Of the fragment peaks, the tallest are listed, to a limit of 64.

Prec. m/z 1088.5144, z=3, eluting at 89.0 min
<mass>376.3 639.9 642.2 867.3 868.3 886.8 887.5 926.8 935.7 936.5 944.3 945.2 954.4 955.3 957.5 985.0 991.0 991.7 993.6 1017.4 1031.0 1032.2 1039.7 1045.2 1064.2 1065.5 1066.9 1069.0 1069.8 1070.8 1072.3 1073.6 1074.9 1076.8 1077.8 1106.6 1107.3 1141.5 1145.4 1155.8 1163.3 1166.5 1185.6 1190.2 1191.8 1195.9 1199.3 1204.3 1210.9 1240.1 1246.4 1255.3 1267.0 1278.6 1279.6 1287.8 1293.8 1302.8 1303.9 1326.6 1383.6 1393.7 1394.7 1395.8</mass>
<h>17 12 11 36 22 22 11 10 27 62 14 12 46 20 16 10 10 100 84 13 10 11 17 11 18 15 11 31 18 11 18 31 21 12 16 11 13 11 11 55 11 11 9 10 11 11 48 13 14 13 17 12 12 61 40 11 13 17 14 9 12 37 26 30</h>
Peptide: (tmt)-FTNFQSPNIDPTEENDLDDSLS(ph)VK(tmt)
Probability correct: 0.80
Other candidates: (tmt)-FTNFQSPNIDPTEENDLDDS(ph)LSVK(tmt), 0.15
Neutral mass: 3262.521 Da
Annotated peaks, taking the likeliest candidate: y_1 = 376.3, y_3 = 642.2, y_6 = 957.5, y_7 = 1072.3, y_8 = 1185.6, y_13(2+) = 887.5, y_15(2+) = 993.6, y_17(2+) = 1107.3, y_18(2+) = 1155.8, y_19(2+) = 1199.3, b_5 = 867.3, b_6 = 954.4, b_9 = 1278.6, b_20(2+) = 1255.3, y_21-98(2+) = 1287.8, b_16-18(2+) = 1031.0, y_22(2+) or b_10 = 1393.7, b_5 iso1 = 868.3, b_6 iso1 = 955.3, b_9 iso1 = 1279.6

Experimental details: The sample was prepared from Homo sapiens. Recorded for this sample: strain: HEK293T; material: cells; extract: phosphopeptide enrichment (Fe-NTA); fraction: 6. Cleaved with trypsin. MS2 spectra: CID, acquired on Orbitrap Fusion Lumos. Low-resolution MS/MS; allow 0.5 m/z on fragment masses.